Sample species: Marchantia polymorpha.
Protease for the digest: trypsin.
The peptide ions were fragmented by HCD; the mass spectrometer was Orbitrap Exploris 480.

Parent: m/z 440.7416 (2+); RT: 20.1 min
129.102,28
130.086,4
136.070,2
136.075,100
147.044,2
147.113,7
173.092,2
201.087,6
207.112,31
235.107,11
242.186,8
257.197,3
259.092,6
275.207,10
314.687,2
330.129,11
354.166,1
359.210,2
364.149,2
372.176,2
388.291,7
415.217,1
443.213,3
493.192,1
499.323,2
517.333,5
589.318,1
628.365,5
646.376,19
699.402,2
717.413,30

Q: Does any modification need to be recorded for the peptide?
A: No modification to report.

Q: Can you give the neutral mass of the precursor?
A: 879.469 Da [(m/z − 1.00728) × 2].

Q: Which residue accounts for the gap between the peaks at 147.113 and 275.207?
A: The spacing of 128.094 matches lysine (K), whose residue mass is 128.095.

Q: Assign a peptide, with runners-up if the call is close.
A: YAEELKK (very high, 99%)

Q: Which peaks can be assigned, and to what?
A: 136.075 = immonium Y, 207.112 = a2, 717.413 = y6, 129.102 = y1-H2O, 646.376 = y5, 330.129 = int. AEE, 235.107 = b2, 275.207 = y2, 242.186 = int. LK, 147.113 = y1, 388.291 = y3, 259.092 = int. EE, 201.087 = int. AE, 517.333 = y4, 628.365 = y5-H2O, 130.086 = y1-NH3, 443.213 = int. AEEL, 257.197 = y2-H2O, 699.402 = y6-H2O, 499.323 = y4-H2O, 173.092 = int. AE-CO, 364.149 = b3, 359.210 = y6^2, 372.176 = int. EEL, 314.687 = y5-H2O^2, 493.192 = b4, 354.166 = int. EEL-H2O

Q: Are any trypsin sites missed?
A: Uncut after K6; total 1.

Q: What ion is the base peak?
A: The signal at m/z 136.075 is annotated immonium Y: the immonium ion of tyrosine.

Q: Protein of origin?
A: Fructose-bisphosphate aldolase (AXG93_4324s1250, A0A176VZW8), residues 8 to 14.

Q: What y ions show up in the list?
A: y1, y2, y3, y4, y5 and y6.